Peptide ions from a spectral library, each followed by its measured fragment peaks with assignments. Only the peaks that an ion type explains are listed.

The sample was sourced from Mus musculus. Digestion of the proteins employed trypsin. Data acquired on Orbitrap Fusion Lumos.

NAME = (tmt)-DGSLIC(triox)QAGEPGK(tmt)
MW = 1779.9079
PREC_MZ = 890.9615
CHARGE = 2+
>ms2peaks
230.170(9.5) whole tag
345.197(7.7) b1
374.224(1.1) a2
376.276(13.5) y1
402.219(5.6) b2
433.298(4.1) y2
461.256(4.6) a3
471.241(2.2) b3-H2O
489.251(23.3) b3
512.340(1.6) y3-H2O
530.350(100.0) y3
574.340(15.5) a4
584.325(5.5) b4-H2O
602.335(50.1) b4
641.383(3.3) y4-H2O
659.393(6.6) y4
687.424(11.7) a5
697.409(5.1) b5-H2O
715.419(62.3) b5
769.441(1.6) y6-H2O
787.451(32.5) y6
897.499(4.2) y7-H2O
898.484(8.9) y7-NH3
915.509(15.0) y7
1066.504(1.3) y8
Confidence in the match: highly likely, 90%